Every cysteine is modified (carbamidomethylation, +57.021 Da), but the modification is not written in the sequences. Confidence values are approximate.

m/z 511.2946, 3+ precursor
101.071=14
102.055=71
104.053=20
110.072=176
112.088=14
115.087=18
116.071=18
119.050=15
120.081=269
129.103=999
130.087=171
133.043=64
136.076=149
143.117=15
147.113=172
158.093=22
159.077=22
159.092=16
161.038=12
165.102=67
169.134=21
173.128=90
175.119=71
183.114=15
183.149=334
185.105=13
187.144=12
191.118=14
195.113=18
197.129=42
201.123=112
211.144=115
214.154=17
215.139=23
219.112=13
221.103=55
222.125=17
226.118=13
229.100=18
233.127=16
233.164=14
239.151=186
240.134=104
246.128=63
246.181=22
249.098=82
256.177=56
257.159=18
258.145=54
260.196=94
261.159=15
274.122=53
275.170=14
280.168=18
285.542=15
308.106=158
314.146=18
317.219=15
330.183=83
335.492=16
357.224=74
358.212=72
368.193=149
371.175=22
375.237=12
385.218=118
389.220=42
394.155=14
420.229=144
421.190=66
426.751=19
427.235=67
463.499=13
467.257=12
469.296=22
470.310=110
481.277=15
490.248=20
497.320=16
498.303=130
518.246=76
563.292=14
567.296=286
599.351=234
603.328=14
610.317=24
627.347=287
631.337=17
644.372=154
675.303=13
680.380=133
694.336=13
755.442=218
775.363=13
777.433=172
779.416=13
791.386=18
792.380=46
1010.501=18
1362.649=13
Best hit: VRELEKPIFCLK
How sure: 0.99
Calculated monoisotopic mass: 1530.8592 Da
Mass error: +1.8 ppm
Explained intensity: 61%
Species: Homo sapiens
Order not fixed by the main ion series: V1-R2
Identified fragments: 102.06: imm E | 112.09: imm R-NH3 | 120.08: imm F | 129.10: y1-H2O | 130.09: y1-NH3 | 133.04: imm C(cam) | 147.11: y1 | 239.15: b2-NH3 | 256.18: b2 | 260.20: y2 | 357.22: a3 | 358.21: internal PIF | 368.19: b3-NH3 | 385.22: b3 | 389.22: y6++ | 420.23: y3 | 421.19: internal IFC | 426.75: b7++ | 470.31: a4 | 481.28: b4-NH3 | 498.30: b4 | 518.25: internal PIFC | 567.30: y4 | 599.35: a5 | 610.32: b5-NH3 | 627.35: b5 | 680.38: y5 | 755.44: b6 | 777.43: y6

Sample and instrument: The sample was taken from Homo sapiens. Recorded for this sample: material: peripheral blood mononuclear cells; treatment: inflammatory stimulation; extract: cytoplasmic protein fraction; method: Q Exactive, shotgun LC-MS/MS. The digest was prepared with trypsin. MS/MS fragmentation: HCD.